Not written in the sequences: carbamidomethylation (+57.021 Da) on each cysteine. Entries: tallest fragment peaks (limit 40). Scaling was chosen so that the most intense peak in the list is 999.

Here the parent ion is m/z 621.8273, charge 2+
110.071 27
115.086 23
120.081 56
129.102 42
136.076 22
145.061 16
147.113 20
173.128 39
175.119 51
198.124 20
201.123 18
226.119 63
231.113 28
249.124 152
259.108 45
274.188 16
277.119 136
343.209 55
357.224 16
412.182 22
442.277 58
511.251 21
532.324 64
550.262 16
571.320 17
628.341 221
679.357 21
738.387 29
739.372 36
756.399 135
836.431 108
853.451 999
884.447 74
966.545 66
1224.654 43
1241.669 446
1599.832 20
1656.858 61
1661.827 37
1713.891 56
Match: EFLPQGEVPAR, probability 99%
Modifications: none
Precursor error: -0.3 ppm
Explained intensity: 67%
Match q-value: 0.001
Observed mass: 1241.640 Da
Order not fixed by the main ion series: E1-F2, P9-A10
Fragment assignments:
* 120.081 = imm F
* 175.119 = y1+
* 198.124 = internal PQ-CO
* 226.119 = internal PQ
* 249.124 = a2+
* 259.108 = b2-H2O+
* 277.119 = b2+
* 343.209 = y3+
* 412.182 = internal PQGE
* 442.277 = y4+
* 511.251 = internal PQGEV
* 571.320 = y5+
* 628.341 = y6+
* 738.387 = y7-H2O+
* 739.372 = y7-NH3+
* 756.399 = y7+
* 836.431 = y8-NH3+
* 853.451 = y8+
* 966.545 = y9+

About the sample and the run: Peptides were generated by digestion with trypsin. Acquisition instrument: Orbitrap Exploris 480.